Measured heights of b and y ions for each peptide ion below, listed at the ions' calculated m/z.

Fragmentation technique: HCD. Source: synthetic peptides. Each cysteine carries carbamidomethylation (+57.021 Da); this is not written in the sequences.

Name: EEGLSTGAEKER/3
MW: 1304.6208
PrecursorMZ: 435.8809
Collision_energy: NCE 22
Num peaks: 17
175.119 1 y(1)+
259.092 3 b(2)+
304.162 1 y(2)+
316.114 1 b(3)+
316.672 1 y(5)++
345.182 5 y(6)++
395.706 13 y(7)++
432.257 1 y(3)+
439.222 100 y(8)++
495.764 7 y(9)++
524.275 58 y(10)++
561.299 2 y(4)+
588.796 3 y(11)++
632.336 1 y(5)+
689.358 2 y(6)+
790.405 1 y(7)+
877.437 1 y(8)+

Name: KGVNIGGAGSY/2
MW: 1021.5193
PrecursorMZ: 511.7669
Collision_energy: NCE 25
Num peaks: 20
182.081 86 y(1)+
269.113 30 y(2)+
285.192 3 b(3)+
313.685 1 b(7)++
326.135 9 y(3)+
349.203 6 b(8)++
377.714 5 b(9)++
397.172 2 y(4)+
399.235 5 b(4)+
421.230 8 b(10)++
454.193 2 y(5)+
511.215 10 y(6)+
512.319 17 b(5)+
569.341 5 b(6)+
624.299 2 y(7)+
626.362 11 b(7)+
697.399 33 b(8)+
738.342 2 y(8)+
754.421 53 b(9)+
841.453 100 b(10)+

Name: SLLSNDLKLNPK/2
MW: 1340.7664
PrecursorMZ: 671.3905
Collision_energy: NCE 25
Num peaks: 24
147.113 2 y(1)+
201.123 60 b(2)+
244.166 43 y(2)+
314.207 20 b(3)+
358.208 16 y(3)+
401.239 7 b(4)+
471.293 9 y(4)+
514.790 36 y(9)++
515.282 16 b(5)+
549.811 1 b(10)++
571.332 100 y(10)++
598.338 1 b(11)++
599.388 9 y(5)+
627.874 9 y(11)++
630.309 5 b(6)+
712.472 10 y(6)+
743.393 2 b(7)+
827.499 9 y(7)+
871.488 2 b(8)+
941.541 14 y(8)+
984.572 7 b(9)+
1028.573 38 y(9)+
1098.615 17 b(10)+
1141.658 17 y(10)+

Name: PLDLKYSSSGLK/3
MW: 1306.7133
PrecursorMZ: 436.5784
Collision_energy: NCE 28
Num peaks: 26
147.113 26 y(1)+
211.144 24 b(2)+
260.197 4 y(2)+
284.179 6 b(5)++
289.661 1 y(6)++
317.218 5 y(3)+
326.171 82 b(3)+
365.710 20 b(6)++
371.193 9 y(7)++
404.250 9 y(4)+
409.226 5 b(7)++
435.240 37 y(8)++
439.255 21 b(4)+
491.282 29 y(5)+
491.782 59 y(9)++
524.769 2 b(10)++
549.295 66 y(10)++
567.350 13 b(5)+
578.314 90 y(6)+
581.311 1 b(11)++
605.838 84 y(11)++
730.413 1 b(6)+
741.378 100 y(7)+
869.473 15 y(8)+
982.557 3 y(9)+
1048.531 8 b(10)+

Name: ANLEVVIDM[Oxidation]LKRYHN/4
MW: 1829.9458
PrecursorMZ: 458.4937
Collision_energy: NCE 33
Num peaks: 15
133.061 19 y(1)+
186.087 43 b(2)+
270.120 23 y(2)+
299.171 17 b(3)+
428.214 20 b(4)+
489.253 14 y(7)++
527.282 7 b(5)+
546.766 51 y(8)++
589.284 8 y(4)+
603.308 100 y(9)++
652.843 43 y(10)++
702.377 28 y(11)++
717.379 12 y(5)+
766.898 11 y(12)++
830.463 7 y(6)+

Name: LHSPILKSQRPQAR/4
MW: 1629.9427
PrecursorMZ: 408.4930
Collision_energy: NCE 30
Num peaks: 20
175.119 9 y(1)+
251.150 46 b(2)+
324.190 5 y(8)+++
338.182 9 b(3)+
361.884 5 y(9)+++
378.217 8 y(6)++
399.579 7 y(10)+++
421.733 100 y(7)++
431.930 24 y(11)+++
435.235 9 b(4)+
460.941 87 y(12)+++
471.267 7 y(4)+
485.781 71 y(8)++
486.284 33 b(13)+++
506.627 37 y(13)+++
542.323 52 y(9)++
548.319 17 b(5)+
598.865 12 y(10)++
647.391 24 y(11)++
690.907 9 y(12)++